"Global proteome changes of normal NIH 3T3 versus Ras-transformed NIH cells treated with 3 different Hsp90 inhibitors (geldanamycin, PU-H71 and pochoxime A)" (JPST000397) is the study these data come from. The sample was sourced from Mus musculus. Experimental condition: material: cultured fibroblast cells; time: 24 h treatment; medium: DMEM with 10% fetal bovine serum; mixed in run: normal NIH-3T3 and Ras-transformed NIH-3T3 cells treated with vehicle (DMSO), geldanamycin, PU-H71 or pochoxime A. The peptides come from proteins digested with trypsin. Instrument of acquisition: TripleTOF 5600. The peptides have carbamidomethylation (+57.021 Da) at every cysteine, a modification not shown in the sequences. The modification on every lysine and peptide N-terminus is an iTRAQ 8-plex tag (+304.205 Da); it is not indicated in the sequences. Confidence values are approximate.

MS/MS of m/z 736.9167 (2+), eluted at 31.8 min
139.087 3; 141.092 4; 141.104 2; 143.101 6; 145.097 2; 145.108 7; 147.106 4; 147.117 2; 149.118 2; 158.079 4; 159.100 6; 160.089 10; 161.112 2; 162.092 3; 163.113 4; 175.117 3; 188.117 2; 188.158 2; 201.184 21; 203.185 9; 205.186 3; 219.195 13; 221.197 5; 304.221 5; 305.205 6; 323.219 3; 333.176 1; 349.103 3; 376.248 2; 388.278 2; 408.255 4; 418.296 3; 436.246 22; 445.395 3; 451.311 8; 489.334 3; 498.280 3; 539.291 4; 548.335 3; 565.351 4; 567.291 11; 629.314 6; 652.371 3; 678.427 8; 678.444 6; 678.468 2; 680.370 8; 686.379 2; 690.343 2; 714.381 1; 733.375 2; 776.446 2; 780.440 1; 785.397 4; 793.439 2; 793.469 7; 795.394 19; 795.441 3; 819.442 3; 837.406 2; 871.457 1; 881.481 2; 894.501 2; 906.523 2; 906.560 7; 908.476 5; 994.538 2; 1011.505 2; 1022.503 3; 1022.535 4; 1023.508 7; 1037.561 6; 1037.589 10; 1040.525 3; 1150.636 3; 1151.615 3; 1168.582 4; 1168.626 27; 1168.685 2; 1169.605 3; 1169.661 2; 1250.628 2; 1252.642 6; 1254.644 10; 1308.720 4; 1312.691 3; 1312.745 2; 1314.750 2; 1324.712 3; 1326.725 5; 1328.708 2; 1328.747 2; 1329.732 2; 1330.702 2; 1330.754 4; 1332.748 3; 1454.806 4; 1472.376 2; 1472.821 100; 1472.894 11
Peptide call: MMLDLNK [99%]
Modified residues: only the fixed ones | Formula: C50[13C]14H113N15[15N]2O17S2 | Species: Mus musculus | Precursor neutral mass: 1471.819 Da | Order not shown by the fragments: none
Marked peaks: [(408.26, "a1"), (436.25, "b1"), (451.31, "y1"), (539.29, "a2"), (548.34, "y2-NH3"), (565.35, "y2"), (567.29, "b2"), (652.37, "a3"), (678.44, "y3"), (680.37, "b3"), (776.45, "y4-NH3"), (793.47, "y4"), (795.39, "b4"), (906.56, "y5"), (908.48, "b5"), (1022.54, "b6"), (1037.59, "y6"), (1472.82, "precursor")]